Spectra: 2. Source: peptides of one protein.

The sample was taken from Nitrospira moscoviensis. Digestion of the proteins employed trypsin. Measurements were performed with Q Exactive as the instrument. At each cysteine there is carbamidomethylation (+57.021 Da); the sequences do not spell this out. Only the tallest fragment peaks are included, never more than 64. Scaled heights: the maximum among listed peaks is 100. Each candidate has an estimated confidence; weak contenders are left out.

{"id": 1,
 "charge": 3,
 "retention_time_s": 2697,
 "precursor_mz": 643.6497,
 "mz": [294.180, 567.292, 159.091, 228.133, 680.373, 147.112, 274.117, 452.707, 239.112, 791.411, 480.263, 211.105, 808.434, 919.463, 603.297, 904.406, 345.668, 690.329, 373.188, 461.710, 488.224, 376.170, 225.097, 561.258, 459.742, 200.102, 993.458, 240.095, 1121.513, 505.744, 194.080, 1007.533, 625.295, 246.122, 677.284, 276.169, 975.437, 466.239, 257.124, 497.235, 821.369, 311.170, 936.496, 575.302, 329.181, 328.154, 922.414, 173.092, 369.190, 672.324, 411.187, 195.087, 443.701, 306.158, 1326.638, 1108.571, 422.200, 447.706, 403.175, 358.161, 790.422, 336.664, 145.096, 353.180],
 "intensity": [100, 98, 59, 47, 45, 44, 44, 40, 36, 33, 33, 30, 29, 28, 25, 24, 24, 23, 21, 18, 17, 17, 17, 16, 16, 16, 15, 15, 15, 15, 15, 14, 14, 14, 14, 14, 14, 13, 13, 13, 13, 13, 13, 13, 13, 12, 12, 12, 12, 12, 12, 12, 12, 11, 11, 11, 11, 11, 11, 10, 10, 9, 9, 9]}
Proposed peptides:
- VQTHHSMTAQQISWFK [99%]
Assignments:
ion	m/z
TA-CO internal	145.096
y1+	147.112
Imm-W	159.091
TA internal	173.092
AQ internal	200.102
b2-NH3+	211.105
HS internal	225.097
b2+	228.133
TH internal	239.112
SW-CO internal	246.122
QQ internal	257.124
SW internal	274.117
y2-H2O+	276.169
y2+	294.180
b3-H2O+	311.170
b3+	329.181
b6-H2O++	336.664
b6++	345.668
THH-H2O internal	358.161
THH internal	376.170
b7++	411.187
b8-H2O++	452.707
y7-H2O++	459.742
b8++	461.710
b4+	466.239
y3+	480.263
b9-H2O++	488.224
b9++	497.235
b10++	561.258
y4+	567.292
a5+	575.302
b5+	603.297
b11++	625.295
b6-H2O+	672.324
y5+	680.373
b6+	690.329
y6-H2O+	790.422
y6-NH3+	791.411
y6+	808.434
b7+	821.369
b8-H2O+	904.406
y7-NH3+	919.463
b8+	922.414
y7+	936.496
b9-H2O+	975.437
b9+	993.458
y8+	1007.533
y9+	1108.571
b10+	1121.513
y11+	1326.638

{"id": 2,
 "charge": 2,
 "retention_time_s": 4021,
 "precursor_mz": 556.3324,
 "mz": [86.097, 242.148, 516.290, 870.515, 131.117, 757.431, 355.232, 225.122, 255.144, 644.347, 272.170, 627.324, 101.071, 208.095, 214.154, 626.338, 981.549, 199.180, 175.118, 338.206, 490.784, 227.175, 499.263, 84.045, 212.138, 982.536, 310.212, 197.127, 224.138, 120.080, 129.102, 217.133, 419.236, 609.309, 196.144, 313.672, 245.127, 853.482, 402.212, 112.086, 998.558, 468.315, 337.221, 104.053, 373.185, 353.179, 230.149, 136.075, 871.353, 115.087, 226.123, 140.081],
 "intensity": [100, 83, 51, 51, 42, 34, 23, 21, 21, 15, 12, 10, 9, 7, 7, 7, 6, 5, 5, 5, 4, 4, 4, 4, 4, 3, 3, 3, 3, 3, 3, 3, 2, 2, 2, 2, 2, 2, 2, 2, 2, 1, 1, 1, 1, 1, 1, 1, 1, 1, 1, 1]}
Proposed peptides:
- LQLLQPFPR [99%]
Assignments:
ion	m/z
Imm-Q-NH3	84.045
Imm-L/I	86.097
Imm-Q	101.071
Imm-R-NH3	112.086
Imm-F	120.080
y1+	175.118
LL-CO internal	199.180
a2+	214.154
PF-CO internal	217.133
b2-H2O+	224.138
b2-NH3+	225.122
b2-NH3+ isotope	226.123
LL internal	227.175
b2+	242.148
PF internal	245.127
y2-NH3+	255.144
y2+	272.170
b3-H2O+	337.221
b3-NH3+	338.206
b3+	355.232
QPF internal	373.185
y3-NH3+	402.212
y3+	419.236
b4+	468.315
y4-NH3+	499.263
y4+	516.290
y5-NH3+	627.324
y5+	644.347
y6+	757.431
y7-NH3+	853.482
y7+	870.515
y8-NH3+	981.549

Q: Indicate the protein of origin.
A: Aconitate hydratase A (acnA, A0A0K2G845).

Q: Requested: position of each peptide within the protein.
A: LQLLQPFPR (536-544), VQTHHSMTAQQISWFK (724-739).

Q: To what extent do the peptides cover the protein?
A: That is 25 of 748 residues, so 3%.